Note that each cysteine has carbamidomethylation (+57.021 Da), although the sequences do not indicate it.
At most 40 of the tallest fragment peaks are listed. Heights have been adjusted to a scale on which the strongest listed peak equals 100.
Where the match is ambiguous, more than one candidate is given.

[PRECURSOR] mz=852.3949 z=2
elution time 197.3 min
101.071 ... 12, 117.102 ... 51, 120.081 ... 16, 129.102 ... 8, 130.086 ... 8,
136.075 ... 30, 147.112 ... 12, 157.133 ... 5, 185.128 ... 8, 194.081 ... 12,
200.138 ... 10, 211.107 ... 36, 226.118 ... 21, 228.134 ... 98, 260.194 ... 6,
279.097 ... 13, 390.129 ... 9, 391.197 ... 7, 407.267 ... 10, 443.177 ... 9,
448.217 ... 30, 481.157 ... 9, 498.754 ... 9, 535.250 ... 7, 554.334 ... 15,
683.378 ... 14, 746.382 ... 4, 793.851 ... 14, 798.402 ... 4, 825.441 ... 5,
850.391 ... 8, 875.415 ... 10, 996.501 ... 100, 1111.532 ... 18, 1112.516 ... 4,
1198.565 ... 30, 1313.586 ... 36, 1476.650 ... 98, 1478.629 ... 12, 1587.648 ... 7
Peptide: VQYN(+0.98)SDPTDEFFLK 99%
Formula: C78H110N16O27; Calculated mass: 1702.7726 Da; Error: +1.5 ppm; Share of listed intensity explained: 76%; Bonds covered: 11 of 13; Protein match: Collagen alpha-3(VI) chain (COL6A3, P12111); Protein's organism: Homo sapiens; Neutral mass: 1702.775 Da
Fragment matches: 101.071 -> imm(Q); 120.081 -> imm(F); 129.102 -> y1-H2O; 130.086 -> y1-NH3; 136.075 -> imm(Y); 147.112 -> y1; 200.138 -> a2; 211.107 -> b2-NH3; 228.134 -> b2; 260.194 -> y2; 279.097 -> internal-YN(+0.98); 391.197 -> b3; 407.267 -> y3; 443.177 -> internal-PTDE; 481.157 -> internal-YN(+0.98)SD; 498.754 -> y8 2+; 554.334 -> y4; 683.378 -> y5; 793.851 -> y13-H2O 2+; 798.402 -> y6; 996.501 -> y8; 1111.532 -> y9; 1198.565 -> y10; 1313.586 -> y11; 1476.650 -> y12

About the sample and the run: Material from Homo sapiens was analysed. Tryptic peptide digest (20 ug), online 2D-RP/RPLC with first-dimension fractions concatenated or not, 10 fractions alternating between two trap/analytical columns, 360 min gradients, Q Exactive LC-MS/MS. For these spectra the fragmentation method was HCD.